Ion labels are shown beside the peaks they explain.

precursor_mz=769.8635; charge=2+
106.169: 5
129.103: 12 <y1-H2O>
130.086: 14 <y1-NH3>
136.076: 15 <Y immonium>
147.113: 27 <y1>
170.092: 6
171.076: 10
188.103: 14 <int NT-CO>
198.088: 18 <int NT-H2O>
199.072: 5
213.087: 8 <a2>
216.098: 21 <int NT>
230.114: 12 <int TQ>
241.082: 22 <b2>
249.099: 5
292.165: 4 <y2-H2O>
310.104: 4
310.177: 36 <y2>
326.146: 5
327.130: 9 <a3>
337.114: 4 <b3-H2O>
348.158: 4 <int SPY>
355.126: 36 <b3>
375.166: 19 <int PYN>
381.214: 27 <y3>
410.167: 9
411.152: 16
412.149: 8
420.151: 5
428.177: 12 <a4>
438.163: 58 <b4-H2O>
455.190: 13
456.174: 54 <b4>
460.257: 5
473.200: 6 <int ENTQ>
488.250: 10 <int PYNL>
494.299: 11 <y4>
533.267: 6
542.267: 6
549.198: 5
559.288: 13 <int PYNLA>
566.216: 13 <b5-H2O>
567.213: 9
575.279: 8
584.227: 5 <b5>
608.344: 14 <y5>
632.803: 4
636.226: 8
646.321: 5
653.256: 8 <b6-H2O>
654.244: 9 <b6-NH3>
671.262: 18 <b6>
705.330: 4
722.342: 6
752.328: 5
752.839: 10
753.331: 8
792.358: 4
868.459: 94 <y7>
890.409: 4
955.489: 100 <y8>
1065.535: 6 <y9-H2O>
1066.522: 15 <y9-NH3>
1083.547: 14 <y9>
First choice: (-17.03)-QENTQSPYNLAYK, very high, 99%
Mods: cyclisation to pyroglutamate on the N-terminus
Molecular formula: C68H99N17O24
Precursor error: +4.9 ppm
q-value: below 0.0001
Taxon: Mus musculus
Residues the ladder does not order: Q1-E2, P7-Y8

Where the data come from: Taxonomy: Mus musculus. The sample: material: brain tryptic digest; dose: 100 ng peptide injected. Peptides were generated by digestion with trypsin. Spectra were acquired by HCD fragmentation; the instrument was Q Exactive.